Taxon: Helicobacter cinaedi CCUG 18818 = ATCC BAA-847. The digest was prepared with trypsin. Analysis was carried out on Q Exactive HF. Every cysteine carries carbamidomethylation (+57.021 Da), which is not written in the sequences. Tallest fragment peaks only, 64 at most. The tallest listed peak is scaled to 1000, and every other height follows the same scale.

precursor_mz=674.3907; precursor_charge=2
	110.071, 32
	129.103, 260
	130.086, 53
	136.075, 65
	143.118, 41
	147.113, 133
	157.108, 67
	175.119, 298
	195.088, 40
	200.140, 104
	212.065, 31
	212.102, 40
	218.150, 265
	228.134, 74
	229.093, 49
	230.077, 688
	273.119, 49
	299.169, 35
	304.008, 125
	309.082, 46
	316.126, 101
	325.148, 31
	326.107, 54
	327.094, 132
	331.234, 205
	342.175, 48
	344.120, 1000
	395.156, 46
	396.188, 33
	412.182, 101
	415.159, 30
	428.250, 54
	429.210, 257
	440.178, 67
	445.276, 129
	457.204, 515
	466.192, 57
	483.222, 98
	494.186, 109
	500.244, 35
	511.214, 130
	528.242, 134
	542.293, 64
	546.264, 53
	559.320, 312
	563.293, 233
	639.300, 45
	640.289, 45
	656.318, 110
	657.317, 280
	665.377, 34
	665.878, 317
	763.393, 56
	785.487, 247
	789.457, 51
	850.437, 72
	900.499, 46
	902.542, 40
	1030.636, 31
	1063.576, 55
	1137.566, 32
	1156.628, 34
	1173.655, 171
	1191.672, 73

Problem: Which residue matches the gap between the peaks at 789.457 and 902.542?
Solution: Observed 113.085, residue mass 113.084, matched to leucine or isoleucine (L/I).

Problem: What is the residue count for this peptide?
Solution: Its length is 11 residues.

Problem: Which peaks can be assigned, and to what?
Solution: y1 +R (175.119), y5 (559.320), y7 +LI (785.487), y8 +D (900.499), y9 +Y (1063.576), y10 +K (1191.672), b4 (563.293), b6 +LI (789.457), b7 +I (902.542), b10 +GVD (1173.655), y1-H2O (157.108), y2-NH3 (273.119), y4-NH3 (429.210), y5-NH3 (542.293), b4-NH3 (546.264), b10-NH3 (1156.628), prec-H2O(2+) (665.377), prec-NH3(2+) (665.878), immonium Y (136.075)

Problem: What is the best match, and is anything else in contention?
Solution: RKYDLIIGVDR
Probability correct: 99%

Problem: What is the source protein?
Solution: Glycosyl transferase (HCCG_02115, A0ABN0BDU9), residues 97 to 107; number of other genes with the same peptide: 1.

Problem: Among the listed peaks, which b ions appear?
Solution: b4, b6, b7 and b10.